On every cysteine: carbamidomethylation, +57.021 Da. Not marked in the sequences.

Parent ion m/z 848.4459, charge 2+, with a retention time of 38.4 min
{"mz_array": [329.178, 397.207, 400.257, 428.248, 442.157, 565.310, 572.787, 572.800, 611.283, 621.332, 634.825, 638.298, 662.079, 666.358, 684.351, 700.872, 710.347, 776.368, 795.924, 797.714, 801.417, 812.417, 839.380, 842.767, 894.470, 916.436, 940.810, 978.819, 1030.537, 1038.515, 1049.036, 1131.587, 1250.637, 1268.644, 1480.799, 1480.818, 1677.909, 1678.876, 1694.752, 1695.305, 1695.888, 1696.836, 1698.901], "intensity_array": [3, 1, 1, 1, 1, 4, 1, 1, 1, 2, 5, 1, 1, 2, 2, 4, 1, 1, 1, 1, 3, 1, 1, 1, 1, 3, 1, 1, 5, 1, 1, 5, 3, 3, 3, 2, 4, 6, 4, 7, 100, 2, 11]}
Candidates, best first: {"SQLVHTLN[+0.9840]GSAMALPR": 0.85, "anything else": 0.15}
Modifications: deamidation on N8
Formula: C72H122N22O23S
Monoisotopic mass: 1694.8774 Da
Matched intensity: 69%
Cleavages seen: 7 of 15
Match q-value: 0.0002
Marked peaks:
1695.89,precursor
1030.54,y10
634.83,y12^2
1131.59,y11
565.31,b5
1480.80,y14
1268.64,y12
1250.64,y12-H2O
329.18,b3
684.35,y13^2
666.36,b6
894.47,b8
428.25,b4
1038.52,b10
400.26,a4
795.92,y15-H2O^2

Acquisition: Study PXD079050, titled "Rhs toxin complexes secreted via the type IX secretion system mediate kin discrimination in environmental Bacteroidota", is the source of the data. Source organism: Chryseobacterium nematophagum. Conditions of this sample: material: culture supernatant (secreted proteins); time: overnight culture; extract: TCA precipitation. Enzyme: trypsin. MS instrument: timsTOF HT.